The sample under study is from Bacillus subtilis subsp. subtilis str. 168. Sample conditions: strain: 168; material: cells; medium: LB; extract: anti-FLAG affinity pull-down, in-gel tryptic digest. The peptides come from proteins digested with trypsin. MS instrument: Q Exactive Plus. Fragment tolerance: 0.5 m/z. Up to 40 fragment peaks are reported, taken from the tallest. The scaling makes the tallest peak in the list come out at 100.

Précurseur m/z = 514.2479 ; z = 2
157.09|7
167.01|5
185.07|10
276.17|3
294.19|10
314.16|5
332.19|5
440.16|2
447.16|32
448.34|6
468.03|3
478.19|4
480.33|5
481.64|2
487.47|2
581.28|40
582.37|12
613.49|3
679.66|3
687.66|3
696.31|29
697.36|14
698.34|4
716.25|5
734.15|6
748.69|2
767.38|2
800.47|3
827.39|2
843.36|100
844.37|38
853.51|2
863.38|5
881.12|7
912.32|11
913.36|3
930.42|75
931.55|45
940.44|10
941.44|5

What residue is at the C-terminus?
Lysine, K.

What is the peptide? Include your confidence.
- PSFDTWFK (0.99)

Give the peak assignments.
294.19: y2
480.33: y3
581.28: y4
696.31: y5
843.36: y6
930.42: y7
185.07: b2
332.19: b3
447.16: b4
734.15: b6
276.17: y2-H2O
912.32: y7-H2O
167.01: b2-H2O
314.16: b3-H2O
716.25: b6-H2O
863.38: b7-H2O
157.09: a2
448.34: b4 iso1
582.37: y4 iso1
697.36: y5 iso1
844.37: y6 iso1
931.55: y7 iso1